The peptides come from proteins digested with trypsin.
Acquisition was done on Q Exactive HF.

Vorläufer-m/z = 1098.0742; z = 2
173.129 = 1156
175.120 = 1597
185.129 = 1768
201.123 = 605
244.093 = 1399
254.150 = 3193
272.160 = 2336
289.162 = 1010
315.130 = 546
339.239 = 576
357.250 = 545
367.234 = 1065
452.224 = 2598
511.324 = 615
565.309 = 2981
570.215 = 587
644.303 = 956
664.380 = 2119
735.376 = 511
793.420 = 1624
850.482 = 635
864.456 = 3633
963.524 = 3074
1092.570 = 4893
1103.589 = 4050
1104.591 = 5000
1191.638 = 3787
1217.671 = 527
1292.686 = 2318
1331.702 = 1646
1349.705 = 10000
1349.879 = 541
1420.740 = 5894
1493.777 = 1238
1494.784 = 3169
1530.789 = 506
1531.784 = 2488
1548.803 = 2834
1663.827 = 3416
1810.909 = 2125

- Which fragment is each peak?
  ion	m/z
y(1) +R	175.120
y(2) +N	289.162
y(3) +Y	452.224
y(4) +I	565.309
y(5) +V	664.380
y(6) +E	793.420
y(7) +A	864.456
y(8) +V	963.524
y(9) +E	1092.570
y(10) +V	1191.638
y(11) +T	1292.686
y(12) +G	1349.705
y(13) +A	1420.740
y(14) +Q	1548.803
y(15) +D	1663.827
y(16) +F	1810.909
b(2) +LA	185.129
b(3) +S	272.160
b(11)	1103.589
b(13) +EV	1331.702
b(15) +AE	1531.784
y(14)-H2O	1530.789
b(3)-H2O	254.150
b(4)-H2O	367.234
int(SL-CO)	173.129
int(SL)	201.123
int(DQ)	244.093
int(DQA)	315.130
b(11) 13C	1104.591

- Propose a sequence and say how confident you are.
  LASLFDQAGTVEVAEVIYNR (0.99)

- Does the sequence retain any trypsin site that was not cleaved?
  No missed sites.